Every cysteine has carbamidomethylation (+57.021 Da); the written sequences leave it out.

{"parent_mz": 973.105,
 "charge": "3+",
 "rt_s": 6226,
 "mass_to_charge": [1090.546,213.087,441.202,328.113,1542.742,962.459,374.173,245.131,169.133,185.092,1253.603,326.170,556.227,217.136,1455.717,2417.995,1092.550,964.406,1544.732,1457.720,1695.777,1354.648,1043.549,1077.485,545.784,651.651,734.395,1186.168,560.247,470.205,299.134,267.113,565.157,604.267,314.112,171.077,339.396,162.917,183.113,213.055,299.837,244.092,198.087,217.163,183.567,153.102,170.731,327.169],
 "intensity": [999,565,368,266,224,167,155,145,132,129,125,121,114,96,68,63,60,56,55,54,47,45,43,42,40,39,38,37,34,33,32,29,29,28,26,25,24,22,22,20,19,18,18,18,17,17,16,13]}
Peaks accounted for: y6 at 734.395 | y9 at 1090.546 | y9^2 at 545.784 | y10 at 1253.603 | y11 at 1354.648 | y12 at 1455.717 | y13 at 1542.742 | int GDA at 244.092 | int PDL at 326.170 | int DPD at 328.113
Candidates:
  [Acetyl]-ADPDLDFTSGDAGASTTYPMQCSALRK 0.60
Observed mass: 2916.293 Da

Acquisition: Experimental condition: organism: Carassius carassius. The digesting enzyme was trypsin. The experiment used Q Exactive as its mass spectrometer.